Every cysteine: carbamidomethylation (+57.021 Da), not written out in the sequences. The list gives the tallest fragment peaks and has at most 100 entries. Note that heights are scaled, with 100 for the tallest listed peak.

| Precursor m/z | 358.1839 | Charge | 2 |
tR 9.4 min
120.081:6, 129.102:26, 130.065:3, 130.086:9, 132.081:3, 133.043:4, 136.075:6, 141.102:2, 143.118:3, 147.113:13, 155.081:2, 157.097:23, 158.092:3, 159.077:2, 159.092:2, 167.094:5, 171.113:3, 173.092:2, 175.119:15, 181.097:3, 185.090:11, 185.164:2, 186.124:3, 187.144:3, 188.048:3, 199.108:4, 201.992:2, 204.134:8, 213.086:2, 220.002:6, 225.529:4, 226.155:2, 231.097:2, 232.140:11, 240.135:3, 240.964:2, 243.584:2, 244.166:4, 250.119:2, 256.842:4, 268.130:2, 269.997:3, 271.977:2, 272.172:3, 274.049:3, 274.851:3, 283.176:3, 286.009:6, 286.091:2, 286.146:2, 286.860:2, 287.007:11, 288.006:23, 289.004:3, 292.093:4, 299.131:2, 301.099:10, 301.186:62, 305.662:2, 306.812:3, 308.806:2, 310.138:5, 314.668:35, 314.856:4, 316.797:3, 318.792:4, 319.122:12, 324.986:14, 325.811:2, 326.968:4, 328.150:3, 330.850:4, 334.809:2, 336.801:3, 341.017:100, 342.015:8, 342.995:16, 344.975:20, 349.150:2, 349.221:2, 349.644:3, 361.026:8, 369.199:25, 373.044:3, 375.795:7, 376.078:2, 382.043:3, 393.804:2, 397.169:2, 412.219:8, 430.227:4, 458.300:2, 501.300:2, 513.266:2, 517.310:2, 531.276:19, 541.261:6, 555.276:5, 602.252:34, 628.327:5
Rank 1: SPTEPGK [99%]
Mods: none; Share of listed intensity explained: 33%; Bond coverage: 6 of 6; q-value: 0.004; Termini: one end was not made by the enzyme; Stretches of unproven order: none
Ions assigned:
147.113  y1
204.134  y2
301.186  y3
430.227  y4
531.276  y5
628.327  y6
314.668  y6(2+)
185.090  b2
129.102  y1-H2O
130.086  y1-NH3
186.124  y2-H2O
283.176  y3-H2O
412.219  y4-H2O
513.266  y5-H2O
305.662  y6-H2O(2+)
268.130  b3-H2O
397.169  b4-H2O
157.097  a2
310.138  int(PTE-H2O)
328.150  int(PTE)

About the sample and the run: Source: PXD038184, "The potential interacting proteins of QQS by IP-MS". The sample is from Arabidopsis thaliana. Sample details: material: anthers; time: flower stage 12-15; extract: immunoprecipitate. The protein sample was treated with trypsin for digestion. Acquisition details: instrument LTQ, fragmentation HCD.